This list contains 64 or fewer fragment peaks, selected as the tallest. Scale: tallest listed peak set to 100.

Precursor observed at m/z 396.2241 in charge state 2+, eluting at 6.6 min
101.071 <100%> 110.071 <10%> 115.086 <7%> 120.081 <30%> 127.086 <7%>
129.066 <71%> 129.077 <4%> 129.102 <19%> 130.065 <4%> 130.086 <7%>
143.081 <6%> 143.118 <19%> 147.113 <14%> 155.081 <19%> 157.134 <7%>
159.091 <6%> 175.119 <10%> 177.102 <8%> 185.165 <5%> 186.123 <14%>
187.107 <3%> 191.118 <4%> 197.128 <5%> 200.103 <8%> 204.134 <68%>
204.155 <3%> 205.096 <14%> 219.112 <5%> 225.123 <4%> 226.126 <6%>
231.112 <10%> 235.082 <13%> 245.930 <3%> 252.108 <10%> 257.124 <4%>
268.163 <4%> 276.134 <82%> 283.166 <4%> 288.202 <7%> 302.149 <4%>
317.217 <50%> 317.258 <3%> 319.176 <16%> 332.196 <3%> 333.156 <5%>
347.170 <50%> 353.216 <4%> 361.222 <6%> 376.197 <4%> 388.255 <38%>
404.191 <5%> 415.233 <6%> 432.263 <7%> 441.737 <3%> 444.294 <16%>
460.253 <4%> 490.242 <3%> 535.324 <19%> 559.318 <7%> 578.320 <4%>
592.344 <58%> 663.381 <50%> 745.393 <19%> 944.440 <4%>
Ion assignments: 147.113 is y1 | 204.134 is y2 | 317.217 is y3 | 388.255 is y4 | 535.324 is y5 | 268.163 is y5²⁺ | 592.344 is y6 | 663.381 is y7 | 332.196 is y7²⁺ | 129.066 is b2 | 200.103 is b3 | 257.124 is b4 | 404.191 is b5 | 129.102 is y1-H2O | 130.086 is y1-NH3 | 186.123 is y2-H2O | 187.107 is y2-NH3 | 101.071 is a2 | 376.197 is a5 | 115.086 is int(AA-CO) | 143.081 is int(AA) | 177.102 is int(GF-CO) | 191.118 is int(FA-CO) | 205.096 is int(GF) | 219.112 is int(FA) | 276.134 is int(AGF) | 347.170 is int(AAGF) | 120.081 is immonium F
Peptide call: GAAGFAIGK
Match probability: 99%
Precursor error: -0.1 ppm; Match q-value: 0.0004; Observed mass: 790.434 Da; Order taken from the database: G1-A2

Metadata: Deep-scale proteomes of cell line models used in SARS-CoV-2 research (Calu-3, Caco-2, ACE2-transfected A549, Vero E6) and proteome changes upon viral infection of Vero E6 cells, reanalysed here. Proteins were cut into peptides with trypsin. The experiment used Orbitrap Fusion Lumos as its mass spectrometer.